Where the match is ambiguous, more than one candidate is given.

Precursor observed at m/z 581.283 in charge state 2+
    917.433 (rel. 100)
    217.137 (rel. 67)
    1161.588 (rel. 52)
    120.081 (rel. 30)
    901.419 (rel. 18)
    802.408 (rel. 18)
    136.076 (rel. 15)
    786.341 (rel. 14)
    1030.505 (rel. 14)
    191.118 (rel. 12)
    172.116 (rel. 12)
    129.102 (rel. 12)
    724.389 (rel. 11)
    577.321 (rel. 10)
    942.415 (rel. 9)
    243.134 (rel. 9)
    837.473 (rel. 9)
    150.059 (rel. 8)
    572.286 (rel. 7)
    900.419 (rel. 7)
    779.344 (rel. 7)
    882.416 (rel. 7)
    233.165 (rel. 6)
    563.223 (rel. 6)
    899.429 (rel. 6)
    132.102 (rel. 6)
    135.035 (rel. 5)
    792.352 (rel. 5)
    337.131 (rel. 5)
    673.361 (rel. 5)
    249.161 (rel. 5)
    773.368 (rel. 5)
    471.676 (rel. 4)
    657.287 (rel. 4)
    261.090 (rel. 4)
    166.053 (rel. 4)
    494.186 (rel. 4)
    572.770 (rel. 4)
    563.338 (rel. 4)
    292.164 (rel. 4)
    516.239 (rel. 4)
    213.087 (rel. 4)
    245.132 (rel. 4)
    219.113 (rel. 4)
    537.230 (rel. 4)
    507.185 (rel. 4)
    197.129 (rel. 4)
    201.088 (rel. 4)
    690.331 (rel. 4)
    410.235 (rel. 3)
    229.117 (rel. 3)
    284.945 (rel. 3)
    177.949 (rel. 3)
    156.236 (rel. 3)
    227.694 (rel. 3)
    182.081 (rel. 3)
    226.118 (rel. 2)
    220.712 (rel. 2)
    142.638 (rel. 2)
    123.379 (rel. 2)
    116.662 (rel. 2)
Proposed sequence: MIDERQQEL
Reliability: 0.99
Theoretical neutral mass: 1160.5496 Da | Share of listed intensity explained: 45% | From protein: Vinculin (VCL, P18206) | Location: 174-182 | Order not fixed by the main ion series: R5-Q6
Annotation: 132.102 [y1]; 217.137 [a2]; 229.117 [int ID]; 243.134 [y2-18]; 245.132 [b2]; 572.286 [prec-18^2]; 572.770 [prec-17^2]; 673.361 [y5]; 773.368 [b6]; 802.408 [y6]; 899.429 [y7-18]; 900.419 [y7-17]; 901.419 [b7]; 917.433 [y7]; 1030.505 [y8]

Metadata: Species sampled: Homo sapiens. Experimental condition: material: primary tumor tissue (large intestine); clinical group: colorectal adenocarcinoma; extract: HLA class I peptides (W6/32 immunoprecipitation). A protease was not used on the sample before the peptides were measured. The mass spectrometer used for acquisition was Orbitrap Ascend.